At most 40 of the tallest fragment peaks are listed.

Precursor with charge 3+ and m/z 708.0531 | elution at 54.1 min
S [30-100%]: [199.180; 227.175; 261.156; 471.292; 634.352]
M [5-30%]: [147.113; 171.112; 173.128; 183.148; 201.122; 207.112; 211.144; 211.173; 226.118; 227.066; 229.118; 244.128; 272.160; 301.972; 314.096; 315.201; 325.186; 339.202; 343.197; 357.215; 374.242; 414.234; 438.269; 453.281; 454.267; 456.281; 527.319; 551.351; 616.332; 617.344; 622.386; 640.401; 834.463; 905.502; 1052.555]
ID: ILATAVAVEDSFASLYPINK - probable
Modified residues: none | Formula: C98H156N22O30 | Monoisotopic mass: 2121.1358 Da | Intensity explained: 77% | Backbone bonds with an ion: 9 of 19 | Neutral mass: 2121.137 Da
Fragment annotation: 471.292 is y4, 199.180 is a2, 261.156 is y2, 227.175 is b2, 634.352 is y5, 325.186 is internal PIN, 834.463 is y7, 244.128 is y2-NH3, 343.197 is internal ATAV, 171.112 is internal AV, 183.148 is internal PI-CO, 640.401 is b7, 147.113 is y1, 454.267 is y4-NH3, 211.144 is internal PI, 357.215 is y3-NH3, 453.281 is y4-H2O, 173.128 is internal SL-CO, 201.122 is internal SL, 622.386 is b7-H2O, 905.502 is y8, 272.160 is internal TAV, 551.351 is b6-H2O, 229.118 is internal VE, 374.242 is y3, 1052.555 is b11-H2O

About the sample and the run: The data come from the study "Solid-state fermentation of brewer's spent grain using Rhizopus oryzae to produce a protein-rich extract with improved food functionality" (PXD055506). Species listed for the study: Hordeum vulgare and Rhizopus arrhizus. Recorded for this sample: treatment: solid-state fermentation with Rhizopus oryzae. Proteolysis was carried out with trypsin. Measured on Q Exactive HF (HCD).